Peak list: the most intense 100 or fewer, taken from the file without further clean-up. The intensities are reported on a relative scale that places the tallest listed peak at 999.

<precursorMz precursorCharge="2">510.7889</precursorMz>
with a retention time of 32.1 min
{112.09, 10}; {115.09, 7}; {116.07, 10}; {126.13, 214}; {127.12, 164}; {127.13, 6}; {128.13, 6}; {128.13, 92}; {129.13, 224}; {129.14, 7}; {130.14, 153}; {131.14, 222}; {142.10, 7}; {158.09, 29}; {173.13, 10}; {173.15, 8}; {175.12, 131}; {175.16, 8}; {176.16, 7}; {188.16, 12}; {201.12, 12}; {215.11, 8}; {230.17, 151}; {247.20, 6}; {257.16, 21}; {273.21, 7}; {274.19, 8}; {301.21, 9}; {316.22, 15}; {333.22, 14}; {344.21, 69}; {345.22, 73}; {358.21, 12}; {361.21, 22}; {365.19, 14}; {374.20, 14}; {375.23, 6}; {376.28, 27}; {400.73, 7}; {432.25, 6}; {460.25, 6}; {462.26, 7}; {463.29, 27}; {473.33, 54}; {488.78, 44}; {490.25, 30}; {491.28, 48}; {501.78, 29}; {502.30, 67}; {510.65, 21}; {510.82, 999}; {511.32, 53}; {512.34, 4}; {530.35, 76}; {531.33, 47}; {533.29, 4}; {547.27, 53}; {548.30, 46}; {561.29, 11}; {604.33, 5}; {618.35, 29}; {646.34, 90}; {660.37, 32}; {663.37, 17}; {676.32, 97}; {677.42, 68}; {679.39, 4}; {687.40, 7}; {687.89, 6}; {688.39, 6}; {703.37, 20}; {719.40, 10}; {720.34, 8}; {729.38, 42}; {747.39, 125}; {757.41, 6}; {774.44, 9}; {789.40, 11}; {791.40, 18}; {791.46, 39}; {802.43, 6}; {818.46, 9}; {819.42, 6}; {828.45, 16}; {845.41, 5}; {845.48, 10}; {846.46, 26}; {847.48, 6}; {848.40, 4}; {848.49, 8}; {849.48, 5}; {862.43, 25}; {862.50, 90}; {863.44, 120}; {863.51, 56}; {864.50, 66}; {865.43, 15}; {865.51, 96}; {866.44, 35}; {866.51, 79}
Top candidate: (tmt)-MEGVTVR, probability 0.99
Modifications: a TMT 6/10/11-plex tag on the N-terminus
Ion assignments:
112.09 → imm(R-17)
126.13 → reporter
127.12 → reporter
127.13 → reporter
128.13 → reporter
128.13 → reporter
129.13 → reporter
129.14 → reporter
130.14 → reporter
131.14 → reporter
158.09 → y1-17
175.12 → y1
230.17 → tag ion
257.16 → y2-17
274.19 → y2
333.22 → a1
358.21 → y3-17
361.21 → b1
375.23 → y3
462.26 → a2
490.25 → b2
501.78 → parent-18(2+)
531.33 → y5
547.27 → b3
618.35 → a4
646.34 → b4
660.37 → y6
719.40 → a5
729.38 → b5-18
747.39 → b5
818.46 → a6
828.45 → b6-18
846.46 → b6

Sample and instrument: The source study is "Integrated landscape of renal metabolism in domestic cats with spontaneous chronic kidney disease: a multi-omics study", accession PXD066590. In terms of species, the sample is from Felis catus. Sample details: material: kidney cortex. Digested with trypsin. Instrument = Orbitrap Fusion Lumos.